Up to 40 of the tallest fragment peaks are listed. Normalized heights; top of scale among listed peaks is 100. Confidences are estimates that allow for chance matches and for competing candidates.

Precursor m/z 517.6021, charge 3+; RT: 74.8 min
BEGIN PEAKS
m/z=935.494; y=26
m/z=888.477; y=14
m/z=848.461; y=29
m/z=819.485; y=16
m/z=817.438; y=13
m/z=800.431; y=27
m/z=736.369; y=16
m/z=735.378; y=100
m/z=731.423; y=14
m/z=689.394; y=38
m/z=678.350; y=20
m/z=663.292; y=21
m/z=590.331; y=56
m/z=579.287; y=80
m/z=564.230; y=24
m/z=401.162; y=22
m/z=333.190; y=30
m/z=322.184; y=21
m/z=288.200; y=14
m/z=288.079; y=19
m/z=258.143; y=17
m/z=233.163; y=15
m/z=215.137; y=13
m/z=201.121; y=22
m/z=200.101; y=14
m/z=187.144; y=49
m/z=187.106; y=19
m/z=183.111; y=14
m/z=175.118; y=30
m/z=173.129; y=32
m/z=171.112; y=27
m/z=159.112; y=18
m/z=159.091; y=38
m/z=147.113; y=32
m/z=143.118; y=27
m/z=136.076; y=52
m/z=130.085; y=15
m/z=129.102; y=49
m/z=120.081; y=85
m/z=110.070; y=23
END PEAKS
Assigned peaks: y1-H2O (129.10), y1-NH3 (130.09), immonium Y (136.08), y1 (147.11), immonium W (159.09), internal GSL (258.14), b3 (288.08), y2 (333.19), b4 (401.16), b5 (564.23), y5 (590.33), b6 (663.29), y6 (689.39), y7-NH3 (800.43), y7 (817.44), y8 (888.48)
Potential peptides:
- N[Deamidated]GDLYVAQVGSLWK, 95%
Modifications: deamidation on N1; Molecular formula: C71H107N17O22; Theoretical neutral mass: 1549.7777 Da

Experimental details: Species of origin: Maribacter sp. MAR_2009_72. Experimental condition: strain: MAR_2009_72 (DSM 29384); material: cells; medium: HaHa_100V with 0.3 g/L casamino acids; treatment: galactose; dose: 2 g/L; time: harvest at OD600 0.25. The protease here was trypsin. Mass spectrometer: Q Exactive HF. Fragmentation method: HCD.